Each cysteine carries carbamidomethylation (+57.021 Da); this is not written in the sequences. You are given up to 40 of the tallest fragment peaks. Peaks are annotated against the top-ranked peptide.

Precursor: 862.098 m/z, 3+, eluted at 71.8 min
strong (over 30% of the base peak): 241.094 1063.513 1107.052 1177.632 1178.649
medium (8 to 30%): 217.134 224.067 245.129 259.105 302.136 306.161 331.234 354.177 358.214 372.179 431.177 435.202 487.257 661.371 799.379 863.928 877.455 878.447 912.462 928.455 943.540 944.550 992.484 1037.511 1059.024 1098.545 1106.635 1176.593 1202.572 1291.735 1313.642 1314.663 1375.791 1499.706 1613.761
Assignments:
internal PF-CO 217.134
b3-H2O 241.094
internal PF 245.129
b3 259.105
y2 306.161
b4-H2O 354.177
internal IPF 358.214
y3 435.202
internal PFIE 487.257
y5 661.371
y15(2+) 863.928
y7 877.455
y16(2+) 928.455
y8 992.484
y9 1063.513
y19-NH3(2+) 1098.545
y19(2+) 1107.052
y10 1176.593
y11 1313.642
y13 1499.706
y14 1613.761
First choice: NGSIPFIELNGEHIADTDLIEMR
Confidence in the match: firm, 99%
Modified residues: none | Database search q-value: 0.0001 | Measured neutral mass: 2583.272 Da | Residues whose order the peaks leave open: N1-S3, P5-I7, G11-E12, T17-D18, M22-R23

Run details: Protease used: trypsin. Which fragmentation method? HCD.